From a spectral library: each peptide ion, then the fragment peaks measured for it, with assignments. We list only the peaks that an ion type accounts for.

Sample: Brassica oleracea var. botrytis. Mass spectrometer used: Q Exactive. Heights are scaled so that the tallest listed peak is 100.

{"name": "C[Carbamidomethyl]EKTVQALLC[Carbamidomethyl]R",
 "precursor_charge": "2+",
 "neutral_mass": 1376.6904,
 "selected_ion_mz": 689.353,
 "mz_values": [133.042, 175.118, 262.085, 272.069, 290.080, 318.122, 335.148, 400.165, 418.173, 448.231, 501.213, 502.199, 519.220, 536.302, 544.815, 561.314, 600.281, 609.335, 618.291, 632.354, 680.348, 680.838, 743.381, 746.349, 760.411, 859.479, 942.512, 960.526, 1088.618],
 "intensity_values": [16, 18, 31, 4, 39, 5, 10, 8, 14, 17, 10, 7, 20, 3, 18, 17, 10, 3, 6, 32, 12, 12, 5, 5, 65, 68, 6, 100, 35],
 "assignment": ["a1", "y1", "a2", "b2-H2O", "b2", "y2-NH3", "y2", "b3-H2O", "b3", "y3", "b4-H2O", "b4-NH3", "b4", "y9-NH3 2+", "y9 2+", "y4", "b5-H2O", "y10 2+", "b5", "y5", "p-H2O 2+", "p-NH3 2+", "y6-NH3", "b6", "y6", "y7", "y8-H2O", "y8", "y9"]}
Conf.: 99%

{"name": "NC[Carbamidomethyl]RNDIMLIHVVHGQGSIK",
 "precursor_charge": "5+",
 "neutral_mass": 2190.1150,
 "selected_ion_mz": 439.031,
 "mz_values": [209.140, 217.137, 237.135, 245.132, 251.150, 354.530, 364.235, 404.249, 429.922, 462.767, 473.604, 499.262, 531.296, 546.213, 587.837, 588.338, 589.328, 643.227, 644.378, 726.387, 825.456, 924.523],
 "intensity_values": [18, 79, 26, 32, 36, 14, 22, 30, 28, 20, 37, 14, 100, 34, 42, 42, 62, 33, 44, 36, 74, 39],
 "assignment": ["int HV-CO", "int IM-CO", "int HV", "int IM", "int IH", "y10 3+", "int LIH", "y4", "y12 3+", "y9 2+", "y13 3+", "int RNDI", "y10 2+", "int C[Carbamidomethyl]RND", "y11 2+", "y11 2+ isotope", "y6", "b5-NH3", "y12 2+", "y7", "y8", "y9"]}
Conf.: 99%